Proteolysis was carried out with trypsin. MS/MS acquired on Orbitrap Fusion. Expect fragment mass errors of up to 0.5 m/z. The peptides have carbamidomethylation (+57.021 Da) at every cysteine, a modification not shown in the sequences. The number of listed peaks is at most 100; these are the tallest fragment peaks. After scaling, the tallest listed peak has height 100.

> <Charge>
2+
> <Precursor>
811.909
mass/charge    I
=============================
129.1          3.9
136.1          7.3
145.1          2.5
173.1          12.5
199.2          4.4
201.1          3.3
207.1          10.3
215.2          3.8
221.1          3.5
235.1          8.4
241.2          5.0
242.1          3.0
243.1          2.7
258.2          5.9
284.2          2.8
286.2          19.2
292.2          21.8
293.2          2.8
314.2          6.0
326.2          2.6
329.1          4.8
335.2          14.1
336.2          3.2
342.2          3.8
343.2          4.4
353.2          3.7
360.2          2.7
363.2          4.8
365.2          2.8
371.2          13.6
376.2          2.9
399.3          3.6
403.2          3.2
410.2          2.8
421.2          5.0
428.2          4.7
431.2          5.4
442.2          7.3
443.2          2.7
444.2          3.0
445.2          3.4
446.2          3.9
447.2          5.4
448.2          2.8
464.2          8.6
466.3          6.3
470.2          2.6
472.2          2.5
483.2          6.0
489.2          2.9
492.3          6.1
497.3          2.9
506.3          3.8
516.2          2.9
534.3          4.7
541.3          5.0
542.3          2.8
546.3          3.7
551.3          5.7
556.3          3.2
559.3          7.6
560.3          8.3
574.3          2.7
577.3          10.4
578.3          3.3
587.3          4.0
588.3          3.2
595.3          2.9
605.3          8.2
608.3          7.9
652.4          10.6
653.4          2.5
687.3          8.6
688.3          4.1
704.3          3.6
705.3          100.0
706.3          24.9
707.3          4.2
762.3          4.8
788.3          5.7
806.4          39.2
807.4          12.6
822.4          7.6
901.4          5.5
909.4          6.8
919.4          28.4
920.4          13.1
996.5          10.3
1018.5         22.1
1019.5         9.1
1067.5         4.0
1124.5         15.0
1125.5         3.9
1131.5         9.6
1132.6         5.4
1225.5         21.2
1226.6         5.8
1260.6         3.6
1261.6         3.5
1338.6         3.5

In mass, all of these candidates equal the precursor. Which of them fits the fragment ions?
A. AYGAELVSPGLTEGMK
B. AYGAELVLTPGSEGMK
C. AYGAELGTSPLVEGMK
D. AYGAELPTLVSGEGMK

Answer: B, AYGAELVLTPGSEGMK.

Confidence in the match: very strong, 99%
Assigned peaks:
129.1 y1-H2O
136.1 imm(Y)
207.1 a2
235.1 b2
292.2 b3
335.2 y3
363.2 b4
446.2 y4-H2O
447.2 y4-NH3
464.2 y4
492.3 b5
534.3 y5-NH3
551.3 y5
577.3 a6
587.3 b6-H2O
605.3 b6
608.3 y6
687.3 y7-H2O or b7-NH3
704.3 b7
705.3 y7
706.3 y7 iso1
788.3 y8-H2O
806.4 y8
807.4 y8 iso1
901.4 y9-H2O
919.4 y9
920.4 y9 iso1
1018.5 y10
1019.5 y10 iso1
1131.5 y11
1132.6 y11 iso1